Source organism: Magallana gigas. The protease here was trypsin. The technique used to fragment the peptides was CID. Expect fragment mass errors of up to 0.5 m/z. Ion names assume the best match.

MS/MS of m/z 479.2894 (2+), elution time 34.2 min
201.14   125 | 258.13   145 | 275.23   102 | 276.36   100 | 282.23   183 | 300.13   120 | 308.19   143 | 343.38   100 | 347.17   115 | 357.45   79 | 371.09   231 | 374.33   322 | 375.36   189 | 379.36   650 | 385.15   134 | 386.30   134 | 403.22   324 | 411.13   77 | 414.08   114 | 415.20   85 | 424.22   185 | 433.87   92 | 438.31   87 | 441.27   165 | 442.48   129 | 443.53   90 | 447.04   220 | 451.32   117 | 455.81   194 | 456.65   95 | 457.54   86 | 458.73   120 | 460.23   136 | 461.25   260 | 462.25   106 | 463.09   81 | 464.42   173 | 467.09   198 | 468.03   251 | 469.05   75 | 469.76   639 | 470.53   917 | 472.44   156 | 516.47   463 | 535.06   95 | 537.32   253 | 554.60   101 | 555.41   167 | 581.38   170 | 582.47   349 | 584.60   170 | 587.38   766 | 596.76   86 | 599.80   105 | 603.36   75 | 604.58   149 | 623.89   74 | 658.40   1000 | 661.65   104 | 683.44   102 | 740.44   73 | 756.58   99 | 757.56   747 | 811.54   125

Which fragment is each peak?
275.23 = y2+ +QK; 403.22 = y3+ +Q; 516.47 = y4+ +L; 587.38 = y5+ +A; 658.40 = y6+ +A; 757.56 = y7+ +V; 379.36 = y7++; 201.14 = b2+ +LS; 300.13 = b3+ +V; 555.41 = b6+ +AAL; 683.44 = b7+ +Q; 811.54 = b8+ +Q; 258.13 = y2-NH3+; 740.44 = y7-NH3+; 282.23 = b3-H2O+; 537.32 = b6-H2O+; 470.53 = prec-H2O++

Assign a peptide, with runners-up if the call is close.
LSVAALQQK, confident